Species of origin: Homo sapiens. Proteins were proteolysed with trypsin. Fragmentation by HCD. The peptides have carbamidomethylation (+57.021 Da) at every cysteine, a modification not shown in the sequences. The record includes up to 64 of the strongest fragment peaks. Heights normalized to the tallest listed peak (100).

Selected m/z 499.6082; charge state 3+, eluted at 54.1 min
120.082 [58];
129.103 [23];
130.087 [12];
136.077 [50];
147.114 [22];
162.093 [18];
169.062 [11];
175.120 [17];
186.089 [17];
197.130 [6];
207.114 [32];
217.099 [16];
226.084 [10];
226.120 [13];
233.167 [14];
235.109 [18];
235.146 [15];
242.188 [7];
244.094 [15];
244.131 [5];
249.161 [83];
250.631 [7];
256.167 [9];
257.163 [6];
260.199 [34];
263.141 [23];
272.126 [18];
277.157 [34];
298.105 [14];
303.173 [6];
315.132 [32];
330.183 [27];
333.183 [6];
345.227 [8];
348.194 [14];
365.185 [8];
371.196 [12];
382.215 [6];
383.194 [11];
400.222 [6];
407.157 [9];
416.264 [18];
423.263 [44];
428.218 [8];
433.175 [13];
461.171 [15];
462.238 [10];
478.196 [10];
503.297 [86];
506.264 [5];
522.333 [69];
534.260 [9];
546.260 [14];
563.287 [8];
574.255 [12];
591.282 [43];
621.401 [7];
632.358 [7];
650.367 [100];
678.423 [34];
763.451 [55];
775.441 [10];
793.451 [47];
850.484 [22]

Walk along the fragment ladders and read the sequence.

The 3+ precursor at m/z 499.6082 corresponds to a neutral mass of 1495.803 Da.

y series read C-terminus first; origin at water plus a proton (19.018):
y1 147.114: +128.096 = K
y2 260.199: +113.085 = L/I
y3 423.263: +163.064 = Y
y4 522.333: +99.070 = V
y5 621.401: +99.068 = V
y6 678.423: +57.022 = G
y7 793.451: +115.028 = D
The whole peptide (MH+) lies 703.36 above the last y ion, matching an open gap

The b ions, taken from the N-terminus, build up from a proton (1.007):
b2 277.157: +276.150 = possibly L/I + Y (order not shown)
b3 348.194: +71.037 = A
b4 462.238: +114.044 = N
b5 591.282: +129.044 = E

The complement of y 793.451 lies 113.08 from b 591.282: L/I

Putting the steps together: [276.150]ANELDGVVYLK. This is not a full sequence. L = Leu or Ile.

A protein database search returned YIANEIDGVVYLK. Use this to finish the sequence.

YI weighs 276.147, for the gap of 276.150.
Its calculated mass is 1495.792 Da, and the precursor gives 1495.803.

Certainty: 99%
Identified fragments: 147.114 is y1 | 260.199 is y2 | 423.263 is y3 | 522.333 is y4 | 621.401 is y5 | 678.423 is y6 | 793.451 is y7 | 277.157 is b2 | 348.194 is b3 | 462.238 is b4 | 591.282 is b5 | 129.103 is y1-H2O | 130.087 is y1-NH3 | 242.188 is y2-H2O | 775.441 is y7-H2O | 330.183 is b3-H2O | 574.255 is b5-NH3 | 249.161 is a2 | 563.287 is a5 | 256.167 is internal GVV | 272.126 is internal DGV | 315.132 is internal ANE | 371.196 is internal DGVV | 428.218 is internal IANE | 136.077 is imm. Y